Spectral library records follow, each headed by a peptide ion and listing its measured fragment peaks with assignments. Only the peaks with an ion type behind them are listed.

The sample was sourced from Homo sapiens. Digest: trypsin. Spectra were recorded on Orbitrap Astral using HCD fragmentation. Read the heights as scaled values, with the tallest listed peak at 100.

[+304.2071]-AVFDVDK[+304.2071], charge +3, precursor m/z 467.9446
120.081[44] "imm(F)"
187.107[13] "int(DV-CO)"
215.102[6] "int(DV)"
235.107[2] "int(FD-CO)"
263.102[7] "int(FD)"
305.214[9] "whole tag"
348.257[4] "a1"
362.170[3] "int(VFD)"
376.251[36] "b1"
447.327[5] "a2"
451.320[38] "y1"
475.320[47] "b2"
548.338[3] "y2-H2O"
566.347[100] "y2"
594.390[4] "a3"
622.388[13] "b3"
665.415[10] "y3"
737.414[71] "b4"
780.444[2] "y4"
836.480[1] "b5"
Match confidence: 99%